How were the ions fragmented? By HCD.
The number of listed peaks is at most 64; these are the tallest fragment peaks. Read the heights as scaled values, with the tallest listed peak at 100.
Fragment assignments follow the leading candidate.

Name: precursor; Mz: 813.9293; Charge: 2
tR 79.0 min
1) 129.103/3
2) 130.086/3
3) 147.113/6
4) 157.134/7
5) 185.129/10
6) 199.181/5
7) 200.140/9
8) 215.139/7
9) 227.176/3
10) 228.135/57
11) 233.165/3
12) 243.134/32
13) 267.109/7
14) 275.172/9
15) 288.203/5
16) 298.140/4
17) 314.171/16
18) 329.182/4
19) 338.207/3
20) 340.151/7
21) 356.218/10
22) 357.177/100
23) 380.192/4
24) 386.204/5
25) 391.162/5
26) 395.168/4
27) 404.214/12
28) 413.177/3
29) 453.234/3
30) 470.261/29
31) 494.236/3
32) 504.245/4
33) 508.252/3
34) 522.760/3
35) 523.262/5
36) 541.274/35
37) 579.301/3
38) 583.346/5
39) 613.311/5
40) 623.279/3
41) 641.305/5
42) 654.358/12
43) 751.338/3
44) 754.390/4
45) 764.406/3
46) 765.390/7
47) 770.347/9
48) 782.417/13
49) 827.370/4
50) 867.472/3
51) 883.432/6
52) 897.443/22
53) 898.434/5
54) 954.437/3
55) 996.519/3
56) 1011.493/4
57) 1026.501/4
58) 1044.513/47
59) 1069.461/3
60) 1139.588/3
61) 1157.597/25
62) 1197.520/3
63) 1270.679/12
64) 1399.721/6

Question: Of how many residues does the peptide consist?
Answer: It has 14 residues.

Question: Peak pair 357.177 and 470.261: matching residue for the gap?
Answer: Observed difference: 113.084. Matching residue: leucine or isoleucine (L/I). Residue mass: 113.084.

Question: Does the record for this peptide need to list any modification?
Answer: Yes, this peptide carries carbamylation on the N-terminus.

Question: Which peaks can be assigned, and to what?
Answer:
m/z 147.113: y1 +K
m/z 275.172: y3 +GA
m/z 404.214: y4 +E
m/z 541.274: y5 +H
m/z 654.358: y6 +L
m/z 782.417: y7 +Q
m/z 897.443: y8 +D
m/z 1044.513: y9 +F
m/z 522.760: y9++
m/z 1157.597: y10 +L
m/z 579.301: y10++
m/z 1270.679: y11 +L
m/z 1399.721: y12 +E
m/z 228.135: b2 +(carb)-AL
m/z 357.177: b3 +E
m/z 470.261: b4 +L
m/z 583.346: b5 +L
m/z 129.103: y1-H2O
m/z 130.086: y1-NH3
m/z 386.204: y4-H2O
m/z 523.262: y5-H2O
m/z 764.406: y7-H2O
m/z 765.390: y7-NH3
m/z 1026.501: y9-H2O
m/z 1139.588: y10-H2O
m/z 200.140: a2
m/z 329.182: a3
m/z 199.181: internal-LL-CO
m/z 215.139: internal-LE-CO
m/z 227.176: internal-LL
m/z 243.134: internal-LE
m/z 267.109: internal-HE
m/z 338.207: internal-LEL-H2O
m/z 356.218: internal-LEL
m/z 380.192: internal-LHE
m/z 391.162: internal-FDQ
m/z 395.168: internal-HEGA
m/z 494.236: internal-DQLH
m/z 504.245: internal-LFDQ
m/z 508.252: internal-QLHE

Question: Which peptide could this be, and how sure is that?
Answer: (carb)-ALELLFDQLHEGAK [almost certain, 99%]

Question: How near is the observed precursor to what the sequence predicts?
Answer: By calculation the m/z is 813.9279, which means an error of +1.7 ppm.

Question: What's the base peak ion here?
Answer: The peak at m/z 357.177 belongs to b3, i.e. the first 3 residues (ALE), charge 1+.

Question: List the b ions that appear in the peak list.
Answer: b2, b3, b4 and b5.

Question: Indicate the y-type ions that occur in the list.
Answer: y1, y3, y4, y5, y6, y7, y8, y9, y10, y11 and y12.